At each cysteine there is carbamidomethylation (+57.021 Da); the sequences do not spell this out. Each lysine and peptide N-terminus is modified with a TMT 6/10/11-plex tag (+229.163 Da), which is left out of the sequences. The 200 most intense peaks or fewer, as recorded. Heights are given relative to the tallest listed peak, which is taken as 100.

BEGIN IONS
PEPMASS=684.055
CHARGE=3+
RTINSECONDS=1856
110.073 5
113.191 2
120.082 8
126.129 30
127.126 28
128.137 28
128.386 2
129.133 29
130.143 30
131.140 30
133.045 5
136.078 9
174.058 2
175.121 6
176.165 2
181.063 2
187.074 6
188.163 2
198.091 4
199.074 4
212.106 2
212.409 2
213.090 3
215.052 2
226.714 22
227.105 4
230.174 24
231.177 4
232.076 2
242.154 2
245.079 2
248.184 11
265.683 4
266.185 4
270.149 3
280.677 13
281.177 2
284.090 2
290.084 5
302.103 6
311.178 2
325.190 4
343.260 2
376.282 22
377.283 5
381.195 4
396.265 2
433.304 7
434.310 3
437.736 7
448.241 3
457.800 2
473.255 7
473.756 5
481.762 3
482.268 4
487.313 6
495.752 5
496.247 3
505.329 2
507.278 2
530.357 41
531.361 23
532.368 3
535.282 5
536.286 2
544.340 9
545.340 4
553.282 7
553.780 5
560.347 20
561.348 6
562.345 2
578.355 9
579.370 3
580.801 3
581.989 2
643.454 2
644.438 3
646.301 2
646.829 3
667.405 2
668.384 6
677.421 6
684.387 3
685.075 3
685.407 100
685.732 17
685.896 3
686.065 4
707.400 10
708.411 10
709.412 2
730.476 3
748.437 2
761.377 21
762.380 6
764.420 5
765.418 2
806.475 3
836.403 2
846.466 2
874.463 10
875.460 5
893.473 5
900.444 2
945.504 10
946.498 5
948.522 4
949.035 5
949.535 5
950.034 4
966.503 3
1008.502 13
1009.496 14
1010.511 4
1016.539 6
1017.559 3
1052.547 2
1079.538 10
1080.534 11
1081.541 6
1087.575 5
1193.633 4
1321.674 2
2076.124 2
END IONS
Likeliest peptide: GSLGYGEDALQSLPGK
Confidence: almost certain, 99%
Chemical formula: C85[13C]8H150N20[15N]2O29
Calculated mass: 2049.1148 Da
Intensity explained: 45%
Observed mass: 2049.143 Da
Matched peaks:
  126.129 reporter
  127.126 reporter
  128.137 reporter
  129.133 reporter
  130.143 reporter
  131.140 reporter
  136.078 imm. Y
  230.174 cleaved tag
  231.177 cleaved tag isotope
  265.683 y3++
  284.090 internal GED-H2O
  302.103 internal GED
  376.282 y1
  377.283 y1 isotope
  433.304 y2
  434.310 y2 isotope
  487.313 b3
  530.357 y3
  531.361 y3 isotope
  532.368 y3 2nd isotope
  544.340 b4
  545.340 b4 isotope
  643.454 y4
  707.400 b5
  730.476 y5
  764.420 b6
  765.418 b6 isotope
  893.473 b7
  1008.502 b8
  1009.496 b8 isotope
  1010.511 b8 2nd isotope
  1079.538 b9
  1080.534 b9 isotope
  1081.541 b9 2nd isotope

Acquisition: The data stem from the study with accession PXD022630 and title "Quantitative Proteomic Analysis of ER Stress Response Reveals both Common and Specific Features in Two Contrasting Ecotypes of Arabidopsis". Species: Arabidopsis thaliana. Sample conditions: material: whole seedlings. The digest was prepared with trypsin. Instrument = Q Exactive; fragmentation = HCD.